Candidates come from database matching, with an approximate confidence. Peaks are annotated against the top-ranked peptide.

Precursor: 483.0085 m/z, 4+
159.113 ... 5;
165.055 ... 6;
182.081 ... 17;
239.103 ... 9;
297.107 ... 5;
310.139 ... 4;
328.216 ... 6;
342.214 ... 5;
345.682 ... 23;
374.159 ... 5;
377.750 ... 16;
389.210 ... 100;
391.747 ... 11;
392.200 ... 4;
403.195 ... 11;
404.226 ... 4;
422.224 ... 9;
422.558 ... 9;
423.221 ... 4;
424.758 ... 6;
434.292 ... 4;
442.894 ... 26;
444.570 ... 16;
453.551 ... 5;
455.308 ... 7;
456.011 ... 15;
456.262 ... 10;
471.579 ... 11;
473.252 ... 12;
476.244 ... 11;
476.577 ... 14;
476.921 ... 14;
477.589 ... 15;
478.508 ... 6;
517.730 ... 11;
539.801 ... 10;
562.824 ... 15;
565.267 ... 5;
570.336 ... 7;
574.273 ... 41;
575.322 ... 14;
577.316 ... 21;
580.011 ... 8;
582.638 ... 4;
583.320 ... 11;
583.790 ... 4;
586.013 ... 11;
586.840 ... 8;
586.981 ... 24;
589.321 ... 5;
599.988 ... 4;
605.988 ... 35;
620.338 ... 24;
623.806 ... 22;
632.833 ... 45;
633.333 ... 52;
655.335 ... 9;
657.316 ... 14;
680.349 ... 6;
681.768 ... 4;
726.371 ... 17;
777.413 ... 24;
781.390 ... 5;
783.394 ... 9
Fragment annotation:
  182.081 y_1 +Y
  633.333 y_5
  345.682 y_6²⁺ +G
  403.195 y_7²⁺ +D
  517.730 y_9²⁺ +ND
  574.273 y_10²⁺ +L
  623.806 y_11²⁺ +V
  680.349 y_12²⁺ +I
  455.308 b_4
  570.336 b_5 +D
  342.214 b_6²⁺ +I
  391.747 b_7²⁺ +V
  562.824 b_10²⁺ +LND
  620.338 b_11²⁺ +D
  583.320 b_16³⁺
  565.267 y_10-H2O²⁺
  478.508 p-H2O⁴⁺
Candidate: ARVKDIVLNDDGSVKHY
Estimated confidence: 99%
Modifications: none
Chemical formula: C84H137N25O27
Theoretical neutral mass: 1928.0116 Da
Mass error: -3.5 ppm
Intensity explained: 31%
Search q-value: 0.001
Source protein: Phytoene dehydrogenase (PDS, Q6J213)
Protein positions: 308-324
Species: Chlamydomonas reinhardtii
Observed mass: 1928.005 Da
Termini: one end was not made by the enzyme
Stretches of unproven order: A1-K4, N9-D10, S13-H16

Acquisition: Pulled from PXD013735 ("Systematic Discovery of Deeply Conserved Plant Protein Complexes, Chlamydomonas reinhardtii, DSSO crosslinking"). The sample was sourced from Chlamydomonas reinhardtii. The sample: run type: fraction series; strain: UTEX 90; material: whole-cell native extract; treatment: DSSO crosslinking (0.5 mM, 1 hour); extract: size exclusion chromatography fraction of native extract; fraction: SEC fraction 16. Proteins were digested with chymotrypsin. Spectra from Orbitrap Fusion Lumos, fragmentation method CID.